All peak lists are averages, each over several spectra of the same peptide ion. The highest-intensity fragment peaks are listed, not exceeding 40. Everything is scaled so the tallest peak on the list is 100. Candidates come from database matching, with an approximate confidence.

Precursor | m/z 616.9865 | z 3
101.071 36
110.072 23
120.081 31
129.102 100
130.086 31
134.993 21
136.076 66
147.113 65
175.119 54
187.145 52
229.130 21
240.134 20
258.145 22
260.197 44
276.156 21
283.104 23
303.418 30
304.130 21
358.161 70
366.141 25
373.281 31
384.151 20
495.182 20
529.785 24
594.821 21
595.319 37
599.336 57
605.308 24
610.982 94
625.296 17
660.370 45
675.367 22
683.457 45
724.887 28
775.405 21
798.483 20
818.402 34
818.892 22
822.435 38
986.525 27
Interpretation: QGNTELQQKFNTALEK
Probability correct: 0.90
Alternative assignments: none in contention
PTMs: none | Formula: C79H129N23O28 | Calculated mass: 1847.9377 Da | Share of listed intensity explained: 46%
Peak labels:
mz,ion
147.113,y1
276.156,y2
675.367,y6
822.435,y7
660.370,y11^2
724.887,y12^2
129.102,y1-H2O
130.086,y1-NH3
258.145,y2-H2O
594.821,y10-H2O^2
595.319,y10-NH3^2
283.104,b3-NH3
384.151,b4-NH3
625.296,b6-H2O
101.071,a1
610.982,p-H2O^3
120.081,immonium F

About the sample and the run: This one is from Escherichia coli. Fragmentation | HCD.